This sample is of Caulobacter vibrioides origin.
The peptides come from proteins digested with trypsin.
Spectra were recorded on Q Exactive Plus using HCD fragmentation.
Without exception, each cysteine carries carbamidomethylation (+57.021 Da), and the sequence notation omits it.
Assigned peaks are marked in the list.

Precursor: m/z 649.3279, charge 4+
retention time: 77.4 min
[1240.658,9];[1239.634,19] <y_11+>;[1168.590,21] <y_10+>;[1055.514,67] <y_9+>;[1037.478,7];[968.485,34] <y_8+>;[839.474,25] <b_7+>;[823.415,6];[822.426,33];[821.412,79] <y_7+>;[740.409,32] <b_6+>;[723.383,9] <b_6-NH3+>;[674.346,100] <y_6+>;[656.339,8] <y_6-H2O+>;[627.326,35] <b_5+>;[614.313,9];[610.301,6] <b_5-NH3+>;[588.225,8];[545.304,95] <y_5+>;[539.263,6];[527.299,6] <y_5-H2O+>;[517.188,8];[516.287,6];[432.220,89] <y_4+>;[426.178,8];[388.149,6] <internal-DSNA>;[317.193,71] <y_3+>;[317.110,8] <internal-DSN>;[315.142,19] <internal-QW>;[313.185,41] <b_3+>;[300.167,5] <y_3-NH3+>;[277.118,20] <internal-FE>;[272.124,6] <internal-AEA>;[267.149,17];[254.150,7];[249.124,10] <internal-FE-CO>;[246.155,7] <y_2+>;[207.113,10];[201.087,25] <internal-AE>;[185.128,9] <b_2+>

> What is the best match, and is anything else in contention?
* IAQWQLVDSNAEALSFFELDAAR (confidence 99%)

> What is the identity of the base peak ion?
The peak at m/z 674.346 comes from y_6+, that is, the last 6 residues (ELDAAR), charge 1+.